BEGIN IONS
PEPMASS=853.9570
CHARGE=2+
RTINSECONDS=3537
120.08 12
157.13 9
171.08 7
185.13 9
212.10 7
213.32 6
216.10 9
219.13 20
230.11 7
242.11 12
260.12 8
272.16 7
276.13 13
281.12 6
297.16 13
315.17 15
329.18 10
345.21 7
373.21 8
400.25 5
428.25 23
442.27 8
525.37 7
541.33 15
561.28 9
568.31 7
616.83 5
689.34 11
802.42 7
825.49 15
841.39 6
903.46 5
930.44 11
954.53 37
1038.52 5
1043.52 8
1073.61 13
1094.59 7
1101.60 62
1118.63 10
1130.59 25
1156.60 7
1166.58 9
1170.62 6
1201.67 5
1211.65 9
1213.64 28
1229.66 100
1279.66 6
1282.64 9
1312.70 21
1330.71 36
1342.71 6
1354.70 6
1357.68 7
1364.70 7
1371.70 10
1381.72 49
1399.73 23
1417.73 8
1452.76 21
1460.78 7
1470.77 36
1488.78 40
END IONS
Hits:
1) VSQLIQREFQTSAIS 0.99
Modified residues: none
Chemical formula: C74H123N21O25
Error: -0.3 ppm
Intensity explained: 69%
Bonds covered: 11 of 14
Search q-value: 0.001
Species: Homo sapiens
Neutral mass: 1705.899 Da
What each peak is:
imm F 120.08
int AI-28 157.13
int AI 185.13
int QT-18 212.10
int SQ 216.10
y2 219.13
int QT 230.11
int TSA-18 242.11
int TSA 260.12
y3-18 272.16
int FQ 276.13
b3-18 297.16
b3 315.17
int SQL 329.18
int TSAI 373.21
a4 400.25
b4 428.25
int SQLI 442.27
b5 541.33
int QREF 561.28
b7 825.49
b8 954.53
y9 1038.52
a9 1073.61
b9 1101.60
y10 1166.58
a10 1201.67
b10-18 1211.65
b10 1229.66
y11 1279.66
b11-18 1312.70
b11 1330.71
b12-18 1399.73
b12 1417.73
a13 1460.78
b13-18 1470.77
b13 1488.78

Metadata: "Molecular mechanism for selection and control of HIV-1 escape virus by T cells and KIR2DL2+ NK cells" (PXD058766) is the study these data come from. Species in the dataset: Homo sapiens and Human immunodeficiency virus 1. Recorded for this sample: strain: CD4.221-C*12:02; material: B lymphoblastoid cells; treatment: HIV-1 NL4-3 infection; genotype: virus wild type; time: 3 days post infection; extract: HLA class I peptides (W6/32 immunoprecipitation); fraction: odd fraction pool. No protease was added before measurement. The mass spectrometer used for acquisition was Q Exactive HF.